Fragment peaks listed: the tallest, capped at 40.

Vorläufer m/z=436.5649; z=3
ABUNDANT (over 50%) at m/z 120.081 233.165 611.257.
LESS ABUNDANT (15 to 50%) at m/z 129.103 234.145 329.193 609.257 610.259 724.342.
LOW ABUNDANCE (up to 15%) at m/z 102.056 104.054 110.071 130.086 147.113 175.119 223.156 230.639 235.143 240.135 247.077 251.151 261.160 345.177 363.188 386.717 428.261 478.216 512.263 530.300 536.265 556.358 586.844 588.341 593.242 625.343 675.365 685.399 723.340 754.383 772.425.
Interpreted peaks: 147.11 [y1], 588.34 [y5], 675.37 [y6], 772.43 [y7], 386.72 [y7 2+], 536.27 [b5], 129.10 [y1-H2O], 130.09 [y1-NH3], 104.05 [imm. M], 110.07 [imm. H]
ID: LPHGMPSNDLVK
Confidence: low
Close rivals: LPHGMPSNDIVK, low
Likely also present: HIFNLEKVPGR, charge 3, m/z 437.25; its peaks: 175.12 [y1], 251.15 [b2], 329.19 [y3], 428.26 [y4], 512.26 [b4], 556.36 [y5], 685.40 [y6]

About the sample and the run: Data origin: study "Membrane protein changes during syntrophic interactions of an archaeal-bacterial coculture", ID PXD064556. Species in the dataset: Nitratidesulfovibrio vulgaris str. Hildenborough and Methanococcus maripaludis S2. Peptides were produced with trypsin as the protease. Peptides were fragmented with HCD and the spectra were recorded on Orbitrap Exploris 480.